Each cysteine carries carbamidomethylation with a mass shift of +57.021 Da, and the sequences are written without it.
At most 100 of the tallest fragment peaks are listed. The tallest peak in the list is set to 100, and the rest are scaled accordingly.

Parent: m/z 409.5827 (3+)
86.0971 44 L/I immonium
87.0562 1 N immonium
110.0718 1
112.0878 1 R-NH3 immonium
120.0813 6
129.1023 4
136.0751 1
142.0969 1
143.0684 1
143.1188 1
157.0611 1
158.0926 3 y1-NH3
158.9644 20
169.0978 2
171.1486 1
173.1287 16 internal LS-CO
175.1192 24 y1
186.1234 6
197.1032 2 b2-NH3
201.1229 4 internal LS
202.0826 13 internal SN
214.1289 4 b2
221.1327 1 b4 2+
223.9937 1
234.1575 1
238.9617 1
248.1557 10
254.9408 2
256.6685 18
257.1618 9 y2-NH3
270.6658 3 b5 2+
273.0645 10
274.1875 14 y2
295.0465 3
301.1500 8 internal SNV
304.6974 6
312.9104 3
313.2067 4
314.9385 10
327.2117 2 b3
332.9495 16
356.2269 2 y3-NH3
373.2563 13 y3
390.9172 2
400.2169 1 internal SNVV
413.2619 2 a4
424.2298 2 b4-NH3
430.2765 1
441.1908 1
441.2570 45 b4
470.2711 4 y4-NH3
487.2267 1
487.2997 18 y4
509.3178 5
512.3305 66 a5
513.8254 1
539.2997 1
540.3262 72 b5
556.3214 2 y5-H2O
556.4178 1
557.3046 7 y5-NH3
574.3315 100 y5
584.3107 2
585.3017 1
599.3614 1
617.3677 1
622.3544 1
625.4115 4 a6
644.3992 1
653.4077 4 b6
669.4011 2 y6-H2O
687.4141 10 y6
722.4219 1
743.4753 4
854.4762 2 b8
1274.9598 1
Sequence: GRLNVLSNVVR
Assignment confidence: firm
Modifications: none
Calculated mass: 1225.7255 Da
Bond coverage: 9 of 10
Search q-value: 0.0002
Precursor neutral mass: 1225.726 Da

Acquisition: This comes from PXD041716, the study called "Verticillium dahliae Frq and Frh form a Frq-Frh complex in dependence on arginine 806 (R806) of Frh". Sample source (organism): Verticillium dahliae JR2. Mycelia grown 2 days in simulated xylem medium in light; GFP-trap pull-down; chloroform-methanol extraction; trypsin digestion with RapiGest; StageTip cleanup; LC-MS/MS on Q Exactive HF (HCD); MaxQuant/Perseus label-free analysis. Recorded for this sample: strain: JR2; material: mycelium; medium: simulated xylem medium; time: 2 days; extract: GFP pull-down eluate. Enzyme used for proteolysis: trypsin. Recorded on Q Exactive HF. Charge deconvolution was applied to those fragments whose charge was readable.